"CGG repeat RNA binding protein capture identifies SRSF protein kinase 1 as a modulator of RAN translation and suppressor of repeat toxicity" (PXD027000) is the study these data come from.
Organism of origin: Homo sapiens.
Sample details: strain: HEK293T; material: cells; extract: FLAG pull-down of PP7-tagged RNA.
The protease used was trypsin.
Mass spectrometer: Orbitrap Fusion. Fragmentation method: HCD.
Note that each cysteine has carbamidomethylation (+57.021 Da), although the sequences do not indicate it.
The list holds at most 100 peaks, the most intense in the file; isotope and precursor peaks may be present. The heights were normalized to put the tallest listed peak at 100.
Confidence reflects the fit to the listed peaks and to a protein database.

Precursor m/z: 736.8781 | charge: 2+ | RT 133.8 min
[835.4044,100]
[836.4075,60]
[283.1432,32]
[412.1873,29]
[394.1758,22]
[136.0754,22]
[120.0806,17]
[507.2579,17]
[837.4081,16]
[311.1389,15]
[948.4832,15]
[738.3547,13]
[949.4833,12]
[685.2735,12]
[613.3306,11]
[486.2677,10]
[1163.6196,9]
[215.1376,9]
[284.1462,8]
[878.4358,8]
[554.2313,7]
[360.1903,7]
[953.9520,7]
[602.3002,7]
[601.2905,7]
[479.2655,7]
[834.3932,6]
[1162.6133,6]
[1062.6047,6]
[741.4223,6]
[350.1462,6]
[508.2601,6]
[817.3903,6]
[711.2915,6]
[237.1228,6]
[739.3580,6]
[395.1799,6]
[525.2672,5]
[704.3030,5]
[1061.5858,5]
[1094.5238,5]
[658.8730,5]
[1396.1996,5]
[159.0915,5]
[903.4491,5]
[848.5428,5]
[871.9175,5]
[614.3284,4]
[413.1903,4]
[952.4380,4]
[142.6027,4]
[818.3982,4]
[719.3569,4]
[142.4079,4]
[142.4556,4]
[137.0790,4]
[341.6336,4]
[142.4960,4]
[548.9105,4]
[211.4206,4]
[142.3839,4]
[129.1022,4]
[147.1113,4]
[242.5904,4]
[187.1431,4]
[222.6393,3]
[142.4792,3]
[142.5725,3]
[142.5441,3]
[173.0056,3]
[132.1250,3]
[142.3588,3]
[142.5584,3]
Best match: FYTLIPHDFGMK(+4.03) [near certain, 99%]
Modifications: a SILAC label on K12 | Elemental formula: C71H97[2H]4N15O17S | Calculated mass: 1471.7472 Da | Bonds covered: 6 of 11 | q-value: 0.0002 | Species: Homo sapiens | Precursor neutral mass: 1471.742 Da | Order not shown by the fragments: F1-Y2, P6-H7, F9-K12
Ions assigned: {"120.0806": "imm F", "136.0754": "imm Y", "137.0790": "imm Y 13C", "187.1431": "internal TL-CO", "215.1376": "internal TL", "283.1432": "a2", "284.1462": "a2 13C", "311.1389": "b2", "350.1462": "internal PHD", "394.1758": "b3-H2O", "395.1799": "b3-H2O 13C", "412.1873": "b3", "413.1903": "b3 13C", "486.2677": "y4", "507.2579": "b4-H2O", "508.2601": "b4-H2O 13C", "525.2672": "b4", "554.2313": "internal PHDFG", "601.2905": "y5", "685.2735": "internal PHDFGM", "817.3903": "y7-H2O", "818.3982": "y7-H2O 13C", "835.4044": "y7", "836.4075": "y7 13C", "837.4081": "y7 13C2", "948.4832": "y8", "949.4833": "y8 13C", "1061.5858": "y9", "1162.6133": "y10"}